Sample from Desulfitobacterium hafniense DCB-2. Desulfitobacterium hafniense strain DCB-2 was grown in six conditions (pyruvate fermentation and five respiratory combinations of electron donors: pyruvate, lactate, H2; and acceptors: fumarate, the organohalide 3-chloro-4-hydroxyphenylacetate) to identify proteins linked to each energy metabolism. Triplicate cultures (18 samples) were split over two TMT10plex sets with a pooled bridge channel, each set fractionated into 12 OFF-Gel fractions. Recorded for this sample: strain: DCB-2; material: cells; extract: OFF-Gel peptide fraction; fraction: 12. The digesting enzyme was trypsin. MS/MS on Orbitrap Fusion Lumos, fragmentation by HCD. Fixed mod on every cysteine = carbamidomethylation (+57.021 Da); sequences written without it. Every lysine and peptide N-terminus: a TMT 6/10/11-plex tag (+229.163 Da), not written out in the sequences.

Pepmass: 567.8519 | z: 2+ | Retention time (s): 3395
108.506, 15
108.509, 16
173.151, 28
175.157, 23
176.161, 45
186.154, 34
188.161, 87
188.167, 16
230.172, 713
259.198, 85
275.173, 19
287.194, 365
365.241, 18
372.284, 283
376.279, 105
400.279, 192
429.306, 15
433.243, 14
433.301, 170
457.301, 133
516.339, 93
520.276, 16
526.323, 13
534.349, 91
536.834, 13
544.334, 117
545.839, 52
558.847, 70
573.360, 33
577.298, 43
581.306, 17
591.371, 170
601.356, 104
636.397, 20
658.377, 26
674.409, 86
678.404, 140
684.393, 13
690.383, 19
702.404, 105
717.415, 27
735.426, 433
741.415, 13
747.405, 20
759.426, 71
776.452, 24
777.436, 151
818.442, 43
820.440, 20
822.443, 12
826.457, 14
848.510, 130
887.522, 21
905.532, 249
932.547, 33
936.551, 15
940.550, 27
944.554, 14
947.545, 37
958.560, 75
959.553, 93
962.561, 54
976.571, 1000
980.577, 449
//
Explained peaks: {"230.172": "intact tag", "259.198": "a_1", "287.194": "b_1", "372.284": "a_2", "376.279": "y_1", "400.279": "b_2", "429.306": "a_3", "433.301": "y_2", "457.301": "b_3", "516.339": "y_3-H2O", "526.323": "b_4-H2O", "534.349": "y_3", "544.334": "b_4", "558.847": "prec-H2O²⁺", "573.360": "y_4-H2O", "591.371": "y_4", "601.356": "b_5", "674.409": "a_6", "678.404": "y_5", "684.393": "b_6-H2O", "702.404": "b_6", "717.415": "y_6-H2O", "735.426": "y_6", "741.415": "b_7-H2O", "759.426": "b_7", "848.510": "y_7"}
Proposed peptide: GIGSGTGK
Conf.: very high
Could also be: none found
Elemental formula: C43[13C]8H89N11[15N]2O15
Calculated mass: 1133.6810 Da
Intensity explained: 57%
Cleavages seen: 7 of 7
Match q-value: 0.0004
From protein: Large ribosomal subunit protein uL15 (rplO, B8G1Y5)
Location: 22-29
Neutral mass: 1133.689 Da
Order taken from the database: none